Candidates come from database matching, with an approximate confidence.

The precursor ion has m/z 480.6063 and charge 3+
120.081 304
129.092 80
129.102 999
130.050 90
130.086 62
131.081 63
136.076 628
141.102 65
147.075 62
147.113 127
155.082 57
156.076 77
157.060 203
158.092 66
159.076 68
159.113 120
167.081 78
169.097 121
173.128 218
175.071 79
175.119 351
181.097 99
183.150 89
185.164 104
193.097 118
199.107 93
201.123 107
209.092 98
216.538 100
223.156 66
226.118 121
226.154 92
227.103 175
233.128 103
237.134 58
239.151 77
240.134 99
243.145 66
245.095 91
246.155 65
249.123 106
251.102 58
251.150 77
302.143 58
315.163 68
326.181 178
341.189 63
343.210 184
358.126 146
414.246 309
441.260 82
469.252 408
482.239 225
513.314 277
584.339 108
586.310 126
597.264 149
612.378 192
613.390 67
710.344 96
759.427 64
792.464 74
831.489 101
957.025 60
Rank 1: NKVLEPM(ox)VVAPAR
Reliability: 70%
Not ruled out: NKVIEPM(ox)VVAPAR (25%)
The sequence fits with Ile and with Leu.
Identified fragments, assuming the first:
175.119: y1
414.246: y4
513.314: y5
612.378: y6
343.210: y3
326.181: y3-NH3
226.118: b2-NH3
584.339: b5
240.134: internal APA
243.145: b2
158.092: y1-NH3
246.155: y2

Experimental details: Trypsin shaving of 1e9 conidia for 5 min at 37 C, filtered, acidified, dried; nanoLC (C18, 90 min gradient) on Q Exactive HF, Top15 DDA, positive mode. Digestion enzyme: trypsin. Analysis was carried out on Q Exactive HF.